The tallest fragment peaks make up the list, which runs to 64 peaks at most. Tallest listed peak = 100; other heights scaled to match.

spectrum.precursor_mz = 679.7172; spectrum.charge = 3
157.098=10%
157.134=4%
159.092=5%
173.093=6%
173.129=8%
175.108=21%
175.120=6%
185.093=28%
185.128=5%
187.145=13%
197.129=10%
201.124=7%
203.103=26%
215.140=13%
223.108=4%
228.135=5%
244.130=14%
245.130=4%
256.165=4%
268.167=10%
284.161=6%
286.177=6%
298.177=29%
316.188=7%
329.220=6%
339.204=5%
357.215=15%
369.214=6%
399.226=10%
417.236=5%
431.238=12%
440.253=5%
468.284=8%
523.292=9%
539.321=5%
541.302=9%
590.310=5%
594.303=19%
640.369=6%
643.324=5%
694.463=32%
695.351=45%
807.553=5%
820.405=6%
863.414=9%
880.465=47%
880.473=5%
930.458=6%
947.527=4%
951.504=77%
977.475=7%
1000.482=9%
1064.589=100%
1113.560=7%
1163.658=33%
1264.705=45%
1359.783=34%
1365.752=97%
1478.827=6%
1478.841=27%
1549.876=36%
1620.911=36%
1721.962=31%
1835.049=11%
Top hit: TTLTAAITTVLAK(cam)TYGGAAR (0.90)
Theoretical neutral mass: 2036.1266 Da
Intensity explained: 78%
Bond coverage: 15 of 19
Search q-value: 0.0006
Protein match: Elongation factor Tu (tuf, A0A6S5JRU8)
Location: 26-45
Fragment annotation: 175.120 -> y1, 431.238 -> y5, 594.303 -> y6, 695.351 -> y7, 880.465 -> y8, 951.504 -> y9, 1064.589 -> y10, 1163.658 -> y11, 1264.705 -> y12, 1365.752 -> y13, 1478.827 -> y14, 1549.876 -> y15, 1620.911 -> y16, 1721.962 -> y17, 1835.049 -> y18, 203.103 -> b2, 316.188 -> b3, 417.236 -> b4, 185.093 -> b2-H2O, 298.177 -> b3-H2O, 399.226 -> b4-H2O, 541.302 -> b6-H2O, 175.108 -> a2, 157.134 -> internal-AI-CO, 173.093 -> internal-TA, 173.129 -> internal-TV-CO, 185.128 -> internal-AI, 187.145 -> internal-TL-CO, 197.129 -> internal-TL-H2O, 201.124 -> internal-TV, 215.140 -> internal-TL, 244.130 -> internal-TAA, 256.165 -> internal-AAI, 268.167 -> internal-LTA-H2O, 286.177 -> internal-LTA, 357.215 -> internal-LTAA

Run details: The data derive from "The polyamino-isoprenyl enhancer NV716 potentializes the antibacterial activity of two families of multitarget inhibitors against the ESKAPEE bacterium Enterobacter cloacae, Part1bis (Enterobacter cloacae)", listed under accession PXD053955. The biological source of the sample is Enterobacter cloacae. Conditions of this sample: strain: ATCC 23355; material: cell lysate; extract: streptavidin enrichment of click-labelled proteins. Proteolysis: trypsin. The data come from Q Exactive Plus. Fragments with a clear isotope pattern were recalculated as singly charged ions.